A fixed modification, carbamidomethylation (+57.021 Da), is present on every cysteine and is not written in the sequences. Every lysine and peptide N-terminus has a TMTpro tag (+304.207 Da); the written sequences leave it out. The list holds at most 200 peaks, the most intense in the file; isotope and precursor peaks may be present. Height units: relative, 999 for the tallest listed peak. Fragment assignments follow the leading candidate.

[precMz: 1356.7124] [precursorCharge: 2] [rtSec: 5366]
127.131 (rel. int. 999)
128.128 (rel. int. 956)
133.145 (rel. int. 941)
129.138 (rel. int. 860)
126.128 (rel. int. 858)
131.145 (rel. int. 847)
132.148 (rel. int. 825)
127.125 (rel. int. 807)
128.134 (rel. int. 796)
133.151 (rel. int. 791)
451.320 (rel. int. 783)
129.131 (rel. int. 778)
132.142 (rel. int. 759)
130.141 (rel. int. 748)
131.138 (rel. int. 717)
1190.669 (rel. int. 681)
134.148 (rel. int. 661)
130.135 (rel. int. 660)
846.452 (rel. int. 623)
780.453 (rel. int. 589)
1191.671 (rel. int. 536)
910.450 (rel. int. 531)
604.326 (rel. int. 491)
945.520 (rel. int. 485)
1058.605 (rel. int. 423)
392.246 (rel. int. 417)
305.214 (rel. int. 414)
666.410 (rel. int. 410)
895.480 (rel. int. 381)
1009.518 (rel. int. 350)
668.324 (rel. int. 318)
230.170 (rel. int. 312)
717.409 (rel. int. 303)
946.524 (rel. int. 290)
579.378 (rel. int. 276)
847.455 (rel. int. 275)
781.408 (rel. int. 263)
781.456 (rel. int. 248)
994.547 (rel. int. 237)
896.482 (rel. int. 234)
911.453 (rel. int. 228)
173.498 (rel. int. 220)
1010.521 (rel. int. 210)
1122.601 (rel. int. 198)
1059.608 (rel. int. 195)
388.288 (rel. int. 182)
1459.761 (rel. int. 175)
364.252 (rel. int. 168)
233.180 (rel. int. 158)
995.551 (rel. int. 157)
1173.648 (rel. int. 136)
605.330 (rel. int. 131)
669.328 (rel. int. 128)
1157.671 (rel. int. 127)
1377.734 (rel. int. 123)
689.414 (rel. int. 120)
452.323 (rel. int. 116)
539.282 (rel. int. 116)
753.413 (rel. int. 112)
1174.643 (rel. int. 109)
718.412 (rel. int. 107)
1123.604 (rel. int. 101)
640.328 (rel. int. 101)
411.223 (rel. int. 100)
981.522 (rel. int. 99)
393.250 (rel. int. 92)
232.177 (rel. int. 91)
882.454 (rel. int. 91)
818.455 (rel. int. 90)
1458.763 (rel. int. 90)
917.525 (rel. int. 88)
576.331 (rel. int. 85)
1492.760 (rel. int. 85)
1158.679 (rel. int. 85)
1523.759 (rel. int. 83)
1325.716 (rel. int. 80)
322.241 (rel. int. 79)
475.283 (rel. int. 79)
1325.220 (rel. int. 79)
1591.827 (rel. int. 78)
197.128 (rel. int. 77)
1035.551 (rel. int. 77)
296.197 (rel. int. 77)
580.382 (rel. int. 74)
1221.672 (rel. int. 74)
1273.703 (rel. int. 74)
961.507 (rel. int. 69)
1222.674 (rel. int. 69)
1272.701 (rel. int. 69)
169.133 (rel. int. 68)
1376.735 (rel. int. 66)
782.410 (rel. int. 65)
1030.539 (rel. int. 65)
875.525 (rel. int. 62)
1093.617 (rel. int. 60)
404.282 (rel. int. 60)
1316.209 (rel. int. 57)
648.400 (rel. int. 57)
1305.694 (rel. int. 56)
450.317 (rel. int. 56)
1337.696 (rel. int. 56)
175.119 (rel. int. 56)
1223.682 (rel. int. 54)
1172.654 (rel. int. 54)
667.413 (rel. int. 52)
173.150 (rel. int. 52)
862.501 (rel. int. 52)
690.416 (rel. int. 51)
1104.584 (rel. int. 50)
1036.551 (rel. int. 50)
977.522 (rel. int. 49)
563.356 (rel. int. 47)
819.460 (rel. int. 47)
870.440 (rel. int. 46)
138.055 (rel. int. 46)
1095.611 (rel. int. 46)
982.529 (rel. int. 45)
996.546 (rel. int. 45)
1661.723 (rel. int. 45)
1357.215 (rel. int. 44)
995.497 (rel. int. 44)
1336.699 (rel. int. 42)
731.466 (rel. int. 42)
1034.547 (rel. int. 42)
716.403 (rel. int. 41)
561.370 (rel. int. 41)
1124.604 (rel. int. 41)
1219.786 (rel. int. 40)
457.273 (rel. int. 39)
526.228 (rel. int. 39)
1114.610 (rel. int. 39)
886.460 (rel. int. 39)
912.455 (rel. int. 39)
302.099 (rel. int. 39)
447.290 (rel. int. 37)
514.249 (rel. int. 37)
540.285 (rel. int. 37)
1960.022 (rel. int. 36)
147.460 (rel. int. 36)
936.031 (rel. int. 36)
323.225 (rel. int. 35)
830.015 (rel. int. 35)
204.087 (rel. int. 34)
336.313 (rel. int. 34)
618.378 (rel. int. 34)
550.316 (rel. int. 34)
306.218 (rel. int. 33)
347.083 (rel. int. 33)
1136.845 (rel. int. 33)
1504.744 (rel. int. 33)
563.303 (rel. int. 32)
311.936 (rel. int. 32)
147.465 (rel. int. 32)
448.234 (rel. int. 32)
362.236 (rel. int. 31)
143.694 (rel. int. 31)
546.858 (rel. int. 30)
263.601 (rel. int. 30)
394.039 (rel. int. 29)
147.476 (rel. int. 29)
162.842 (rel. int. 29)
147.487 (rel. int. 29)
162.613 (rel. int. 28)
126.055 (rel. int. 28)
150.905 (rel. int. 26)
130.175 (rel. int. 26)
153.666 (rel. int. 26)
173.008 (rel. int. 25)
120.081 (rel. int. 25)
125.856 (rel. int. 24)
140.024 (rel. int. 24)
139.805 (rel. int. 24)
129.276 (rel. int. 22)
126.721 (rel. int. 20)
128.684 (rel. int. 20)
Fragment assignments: reporter at 127.131, reporter at 128.128, reporter at 133.145, reporter at 129.138, reporter at 126.128, reporter at 131.145, reporter at 132.148, reporter at 127.125, reporter at 128.134, reporter at 133.151, y1 at 451.320, reporter at 129.131, reporter at 132.142, reporter at 130.141, reporter at 131.138, y8 at 1190.669, reporter at 134.148, reporter at 130.135, b5-CH4SO at 846.452, y4 at 780.453, y8 13C at 1191.671, b5 at 910.450, b3-CH4SO at 604.326, b6-CH4SO at 945.520, b7-CH4SO at 1058.605, b1 at 392.246, tag ion at 305.214, y3 at 666.410, y5 at 895.480, b6 at 1009.518, b3 at 668.324, b4-CH4SO at 717.409, b6-CH4SO 13C at 946.524, y2 at 579.378, b5-CH4SO 13C at 847.455, b4 at 781.408, y4 13C at 781.456, y6 at 994.547, y5 13C at 896.482, b5 13C at 911.453, b6 13C at 1010.521, b7 at 1122.601, b7-CH4SO 13C at 1059.608, a1 at 364.252, y6 13C at 995.551, y8-NH3 at 1173.648, b3-CH4SO 13C at 605.330, b3 13C at 669.328, b8-CH4SO at 1157.671, y1 13C at 452.323, b2 at 539.282, a4 at 753.413, y8-NH3 13C at 1174.643, b4-CH4SO 13C at 718.412, b7 13C at 1123.604, a3 at 640.328, DPVV internal at 411.223, a6 at 981.522, b1 13C at 393.250, a5 at 882.454, b11-CH4SO at 1458.763, b8-CH4SO 13C at 1158.679, b2-CH4SO at 475.283, PV internal at 197.128, PVV internal at 296.197, y2 13C at 580.382, b8 at 1221.672, b9-CH4SO 13C at 1273.703, b8 13C at 1222.674, b9-CH4SO at 1272.701, PV-CO internal at 169.133, y10 at 1376.735, b4 13C at 782.410, y7 at 1093.617, y3-H2O at 648.400, y9 at 1305.694, b9 13C at 1337.696, b8 13C2 at 1223.682, y8-H2O at 1172.654, y3 13C at 667.413, b7-H2O at 1104.584, y6-NH3 at 977.522, a6 13C at 982.529, y6 13C2 at 996.546, b9 at 1336.699, y2-H2O at 561.370, b7 13C2 at 1124.604, b5 13C2 at 912.455, DAD internal at 302.099, b2 13C at 540.285, tag ion 13C at 306.218, b11-H2O at 1504.744
Match: SM(ox)EIEVLVDADPVVDNSQK
Reliability: 99%
Mods: oxidation on M2
Calculated monoisotopic mass: 2711.4185 Da
Mass error: -3.0 ppm
Observed mass: 2711.410 Da

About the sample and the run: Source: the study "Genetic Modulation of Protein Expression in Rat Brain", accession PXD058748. This sample is of Rattus norvegicus origin. Recorded for this sample: material: whole brain. Digestion of the proteins employed trypsin. The measurements used Orbitrap Fusion as the mass spectrometer and HCD for fragmentation.